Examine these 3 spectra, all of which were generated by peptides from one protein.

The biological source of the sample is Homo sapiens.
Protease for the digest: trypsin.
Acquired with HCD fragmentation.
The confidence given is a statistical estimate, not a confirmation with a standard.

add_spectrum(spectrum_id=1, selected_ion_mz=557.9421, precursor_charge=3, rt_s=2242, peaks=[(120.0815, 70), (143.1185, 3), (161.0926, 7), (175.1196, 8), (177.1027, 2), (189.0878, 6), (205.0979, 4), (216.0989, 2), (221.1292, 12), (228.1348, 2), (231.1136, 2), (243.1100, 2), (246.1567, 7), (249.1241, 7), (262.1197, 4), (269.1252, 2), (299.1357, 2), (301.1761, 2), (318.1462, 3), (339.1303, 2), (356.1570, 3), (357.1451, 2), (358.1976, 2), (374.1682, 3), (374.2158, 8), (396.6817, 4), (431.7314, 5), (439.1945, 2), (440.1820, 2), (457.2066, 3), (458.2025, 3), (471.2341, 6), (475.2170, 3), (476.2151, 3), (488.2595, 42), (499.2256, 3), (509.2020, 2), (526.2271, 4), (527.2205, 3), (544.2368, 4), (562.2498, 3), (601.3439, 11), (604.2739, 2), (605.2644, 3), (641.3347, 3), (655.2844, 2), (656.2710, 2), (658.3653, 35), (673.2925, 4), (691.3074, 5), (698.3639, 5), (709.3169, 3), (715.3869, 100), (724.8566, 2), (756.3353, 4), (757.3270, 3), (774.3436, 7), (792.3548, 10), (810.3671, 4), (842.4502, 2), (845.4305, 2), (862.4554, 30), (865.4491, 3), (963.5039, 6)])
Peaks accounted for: 175.1196 -> y1, 246.1567 -> y2, 374.2158 -> y3, 488.2595 -> y4, 601.3439 -> y5, 301.1761 -> y5^2+, 658.3653 -> y6, 715.3869 -> y7, 358.1976 -> y7^2+, 862.4554 -> y8, 431.7314 -> y8^2+, 963.5039 -> y9, 189.0878 -> b2, 374.1682 -> b4, 475.2170 -> b5, 562.2498 -> b6, 709.3169 -> b7, 810.3671 -> b8, 471.2341 -> y4-NH3, 641.3347 -> y6-NH3, 698.3639 -> y7-NH3, 845.4305 -> y8-NH3, 299.1357 -> b3-H2O, 356.1570 -> b4-H2O, 357.1451 -> b4-NH3, 457.2066 -> b5-H2O, 544.2368 -> b6-H2O, 691.3074 -> b7-H2O, 792.3548 -> b8-H2O, 161.0926 -> a2, 177.1027 -> internal FG-CO, 205.0979 -> internal FG, 216.0989 -> internal SQ, 221.1292 -> internal FT-CO, 228.1348 -> internal LN, 231.1136 -> internal FT-H2O, 243.1100 -> internal NQ, 249.1241 -> internal FT, 262.1197 -> internal FGG, 120.0815 -> imm(F)
Sequence: TSQGTSFTFGGLNQAR, secure, 99%

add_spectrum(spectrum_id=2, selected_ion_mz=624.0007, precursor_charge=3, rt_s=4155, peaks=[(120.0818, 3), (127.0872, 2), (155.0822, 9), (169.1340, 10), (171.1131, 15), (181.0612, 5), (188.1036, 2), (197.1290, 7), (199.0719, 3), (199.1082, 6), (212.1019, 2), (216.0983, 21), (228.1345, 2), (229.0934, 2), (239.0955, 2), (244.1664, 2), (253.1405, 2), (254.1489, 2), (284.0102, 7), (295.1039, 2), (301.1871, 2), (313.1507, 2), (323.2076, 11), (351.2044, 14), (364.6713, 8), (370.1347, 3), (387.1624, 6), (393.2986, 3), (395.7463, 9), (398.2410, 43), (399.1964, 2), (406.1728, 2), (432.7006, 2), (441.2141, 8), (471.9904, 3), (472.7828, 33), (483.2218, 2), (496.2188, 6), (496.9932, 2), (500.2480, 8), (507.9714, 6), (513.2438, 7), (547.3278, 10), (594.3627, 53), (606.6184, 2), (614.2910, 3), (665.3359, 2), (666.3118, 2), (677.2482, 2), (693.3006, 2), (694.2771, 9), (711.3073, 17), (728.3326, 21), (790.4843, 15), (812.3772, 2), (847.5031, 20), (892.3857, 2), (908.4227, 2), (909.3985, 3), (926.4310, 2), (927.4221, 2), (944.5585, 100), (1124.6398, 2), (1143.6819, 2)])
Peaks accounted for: 244.1664 -> y2, 301.1871 -> y3, 398.2410 -> y4, 594.3627 -> y6, 790.4843 -> y8, 395.7463 -> y8^2+, 847.5031 -> y9, 944.5585 -> y10, 472.7828 -> y10^2+, 216.0983 -> b2, 387.1624 -> b4, 500.2480 -> b5, 614.2910 -> b6, 728.3326 -> b7, 926.4310 -> b9, 1124.6398 -> y12-H2O, 199.0719 -> b2-NH3, 370.1347 -> b4-NH3, 483.2218 -> b5-NH3, 711.3073 -> b7-NH3, 908.4227 -> b9-H2O, 188.1036 -> a2, 127.0872 -> internal PG-CO, 155.0822 -> internal PG, 169.1340 -> internal PV-CO, 171.1131 -> internal PT-CO, 197.1290 -> internal PV, 199.1082 -> internal PT, 212.1019 -> internal NP, 228.1345 -> internal NI, 229.0934 -> internal NN, 254.1489 -> internal GPV, 313.1507 -> internal NPT, 351.2044 -> internal PGPV, 399.1964 -> internal GNIN, 547.3278 -> internal PGPVPV
Sequence: SQGNINNPTPGPVPVPGPK, secure, 99%

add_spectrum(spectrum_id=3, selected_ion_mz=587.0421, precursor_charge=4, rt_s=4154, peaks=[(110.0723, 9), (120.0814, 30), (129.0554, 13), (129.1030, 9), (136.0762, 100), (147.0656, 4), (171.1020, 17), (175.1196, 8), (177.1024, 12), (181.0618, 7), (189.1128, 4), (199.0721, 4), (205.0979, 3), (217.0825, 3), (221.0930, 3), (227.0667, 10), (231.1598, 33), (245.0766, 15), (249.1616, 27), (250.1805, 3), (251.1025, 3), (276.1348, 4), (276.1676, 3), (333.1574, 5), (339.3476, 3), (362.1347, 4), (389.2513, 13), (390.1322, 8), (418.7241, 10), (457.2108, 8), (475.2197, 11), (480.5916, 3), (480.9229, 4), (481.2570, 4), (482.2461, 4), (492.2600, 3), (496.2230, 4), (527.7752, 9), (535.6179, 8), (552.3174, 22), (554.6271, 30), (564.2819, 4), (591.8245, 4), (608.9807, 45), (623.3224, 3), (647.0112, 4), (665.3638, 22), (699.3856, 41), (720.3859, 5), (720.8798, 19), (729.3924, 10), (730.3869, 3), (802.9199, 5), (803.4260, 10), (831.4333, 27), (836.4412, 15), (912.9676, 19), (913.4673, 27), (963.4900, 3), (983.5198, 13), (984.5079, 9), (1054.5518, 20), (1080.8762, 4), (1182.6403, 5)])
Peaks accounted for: 175.1196 -> y1, 276.1676 -> y2, 389.2513 -> y3, 552.3174 -> y4, 699.3856 -> y5, 836.4412 -> y6, 418.7241 -> y6^2+, 983.5198 -> y7, 492.2600 -> y7^2+, 1054.5518 -> y8, 527.7752 -> y8^2+, 1182.6403 -> y9, 591.8245 -> y9^2+, 665.3638 -> y10^2+, 729.3924 -> y11^2+, 802.9199 -> y12^2+, 535.6179 -> y12^3+, 831.4333 -> y13^2+, 554.6271 -> y13^3+, 912.9676 -> y14^2+, 608.9807 -> y14^3+, 245.0766 -> b2, 720.3859 -> y11-H2O^2+, 720.8798 -> y11-NH3^2+, 227.0667 -> b2-H2O, 390.1322 -> b3-H2O, 217.0825 -> a2, 177.1024 -> internal GF-CO, 205.0979 -> internal GF, 221.0930 -> internal YG, 276.1348 -> internal FQ, 333.1574 -> internal GFQ, 496.2230 -> internal YGFQ, 110.0723 -> imm(H), 120.0814 -> imm(F), 136.0762 -> imm(Y), 913.4673 -> y14^2+ iso1
Sequence: EDYIYGFQFKAFHFYLTR, secure, 99%

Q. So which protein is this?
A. Ecto-ADP-ribosyltransferase 3 (ART3, Q13508).

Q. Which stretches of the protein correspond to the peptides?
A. EDYIYGFQFKAFHFYLTR (127-144), TSQGTSFTFGGLNQAR (164-179), SQGNINNPTPGPVPVPGPK (338-356).

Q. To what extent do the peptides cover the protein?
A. Covered residues: 53/389 (14%).